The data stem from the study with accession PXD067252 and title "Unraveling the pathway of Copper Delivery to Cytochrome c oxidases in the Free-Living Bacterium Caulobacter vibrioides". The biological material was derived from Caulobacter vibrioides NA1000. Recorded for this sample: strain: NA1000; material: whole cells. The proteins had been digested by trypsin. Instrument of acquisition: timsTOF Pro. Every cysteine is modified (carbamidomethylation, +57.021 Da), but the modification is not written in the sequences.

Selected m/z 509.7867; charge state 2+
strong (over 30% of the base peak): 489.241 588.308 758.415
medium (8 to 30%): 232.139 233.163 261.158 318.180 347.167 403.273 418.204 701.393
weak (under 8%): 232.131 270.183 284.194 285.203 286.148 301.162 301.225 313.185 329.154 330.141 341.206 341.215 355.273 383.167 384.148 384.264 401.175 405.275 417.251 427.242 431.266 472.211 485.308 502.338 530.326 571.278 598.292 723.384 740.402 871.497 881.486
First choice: FLGLVAAN(deam)GR
Confidence: 0.99
Not ruled out: n/a
Chemical formula: C46H75N13O13 | Mass error: -1.8 ppm | Protein match: ATP synthase subunit delta (atpH, B8H5I3) | Position in protein: 82-91 | Species: Caulobacter vibrioides | Precursor neutral mass: 1017.559 Da
Ion assignments:
232.139: y2
347.167: y3
418.204: y4
489.241: y5
588.308: y6
701.393: y7
758.415: y8
871.497: y9
261.158: b2
318.180: b3
431.266: b4
329.154: y3-H2O
330.141: y3-NH3
401.175: y4-NH3
472.211: y5-NH3
571.278: y6-NH3
286.148: y6-NH3++
233.163: a2
403.273: a4
270.183: int(GLV)
284.194: int(LGL)
341.215: int(GLVA)